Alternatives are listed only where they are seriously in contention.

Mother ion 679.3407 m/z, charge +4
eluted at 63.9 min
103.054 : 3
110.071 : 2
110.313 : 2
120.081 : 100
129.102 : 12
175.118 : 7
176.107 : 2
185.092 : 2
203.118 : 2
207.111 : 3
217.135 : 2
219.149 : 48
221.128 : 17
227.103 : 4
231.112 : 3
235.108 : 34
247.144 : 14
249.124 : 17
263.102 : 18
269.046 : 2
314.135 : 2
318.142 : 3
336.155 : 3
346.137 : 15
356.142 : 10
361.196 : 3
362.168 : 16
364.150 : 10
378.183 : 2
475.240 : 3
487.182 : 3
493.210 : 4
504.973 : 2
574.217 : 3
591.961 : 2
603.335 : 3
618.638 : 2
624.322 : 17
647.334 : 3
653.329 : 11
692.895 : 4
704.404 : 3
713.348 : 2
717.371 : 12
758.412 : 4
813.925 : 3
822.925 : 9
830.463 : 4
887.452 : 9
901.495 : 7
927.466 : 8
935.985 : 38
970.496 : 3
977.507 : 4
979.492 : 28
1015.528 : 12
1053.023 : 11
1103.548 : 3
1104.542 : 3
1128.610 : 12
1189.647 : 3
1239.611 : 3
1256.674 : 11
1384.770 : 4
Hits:
1. VFDFTFSPEEMKQLNALNKNWR (99%)
PTMs: none | Precursor mass error: +0.5 ppm | Bonds covered: 20 of 21 | Taxon: Homo sapiens | Neutral mass: 2713.334 Da
Marked peaks:
120.081	F immonium
175.118	y1
185.092	int(SP)
207.111	int(FS-CO)
219.149	a2
221.128	int(FT-CO)
227.103	int(PE)
231.112	int(FT-H2O)
235.108	int(FS)
247.144	b2
249.124	int(FT)
263.102	int(FD)
314.135	int(SPE)
318.142	int(TFS-H2O)
336.155	int(TFS)
346.137	int(DFT-H2O)
356.142	int(PEE)
361.196	y2
362.168	b3
364.150	int(DFT)
475.240	y3
487.182	int(PEEM)
591.961	y14³⁺
603.335	y4
624.322	y15³⁺
653.329	y16³⁺
692.895	y11²⁺
717.371	y5
758.412	y12²⁺
813.925	y13-H2O²⁺
822.925	y13²⁺
830.463	y6
887.452	y14²⁺
901.495	y7
927.466	y15-NH3²⁺
935.985	y15²⁺
970.496	y16-H2O²⁺
979.492	y16²⁺
1015.528	y8
1053.023	y17²⁺
1103.548	y18²⁺
1128.610	y9
1256.674	y10
1384.770	y11

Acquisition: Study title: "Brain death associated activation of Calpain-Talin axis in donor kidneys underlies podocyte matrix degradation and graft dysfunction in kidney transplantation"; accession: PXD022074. The sample under study is from Homo sapiens. Sample details: run type: fraction series; material: kidney cortex biopsy, pooled; fraction: gel slice 16. The protease used was trypsin. These spectra were measured on Q Exactive HF.